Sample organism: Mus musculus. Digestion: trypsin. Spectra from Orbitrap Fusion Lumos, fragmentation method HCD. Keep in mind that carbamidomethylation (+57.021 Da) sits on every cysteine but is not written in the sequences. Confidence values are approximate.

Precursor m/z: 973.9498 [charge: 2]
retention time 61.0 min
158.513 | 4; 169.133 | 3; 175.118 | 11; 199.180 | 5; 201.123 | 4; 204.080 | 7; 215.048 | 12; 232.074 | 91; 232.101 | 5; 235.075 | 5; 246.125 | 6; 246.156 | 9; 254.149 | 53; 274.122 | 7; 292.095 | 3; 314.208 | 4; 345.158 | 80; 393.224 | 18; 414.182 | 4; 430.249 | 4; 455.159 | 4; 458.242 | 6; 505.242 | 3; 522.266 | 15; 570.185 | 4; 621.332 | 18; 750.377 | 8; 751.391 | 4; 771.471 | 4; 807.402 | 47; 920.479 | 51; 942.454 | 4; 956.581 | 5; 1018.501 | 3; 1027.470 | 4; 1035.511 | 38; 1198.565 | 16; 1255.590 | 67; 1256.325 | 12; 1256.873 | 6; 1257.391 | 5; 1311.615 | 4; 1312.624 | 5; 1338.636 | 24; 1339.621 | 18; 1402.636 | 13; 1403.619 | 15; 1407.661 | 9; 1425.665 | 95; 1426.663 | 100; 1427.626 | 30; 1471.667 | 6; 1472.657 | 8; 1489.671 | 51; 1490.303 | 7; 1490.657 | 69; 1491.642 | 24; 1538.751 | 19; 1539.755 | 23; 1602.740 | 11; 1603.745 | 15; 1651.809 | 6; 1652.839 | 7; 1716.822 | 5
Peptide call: ACLISM[+15.9949]GYDLGEVEFAR
Confidence: near certain
PTMs: oxidation on M6; Elemental formula: C84H131N21O28S2; Theoretical neutral mass: 1945.8914 Da; Mass error: -3.3 ppm; Intensity explained: 72%; Protein match: Alpha-actinin-3 (Actn3, O88990); Protein positions: 786-802; Protein's organism: Mus musculus; Observed mass: 1945.885 Da
Annotated peaks:
y1: 175.118
int(IS): 201.123
a2: 204.080
b2: 232.074
int(SM[+15.9949]): 235.075
int(CL-CO): 246.125
y2: 246.156
int(CL): 274.122
int(SM[+15.9949]G): 292.095
int(LIS): 314.208
b3: 345.158
y3: 393.224
a4: 430.249
int(SM[+15.9949]GY): 455.159
b4: 458.242
y4-NH3: 505.242
y4: 522.266
y5: 621.332
y6: 750.377
y7: 807.402
y8: 920.479
y9: 1035.511
y10: 1198.565
y11: 1255.590
y12-CH4SO: 1338.636
y12: 1402.636
y13-CH4SO: 1425.665
y13-CH4SO 13C: 1426.663
y13-H2O: 1471.667
y13: 1489.671
y14-CH4SO: 1538.751
y14-CH4SO 13C: 1539.755
y14: 1602.740
y14 13C: 1603.745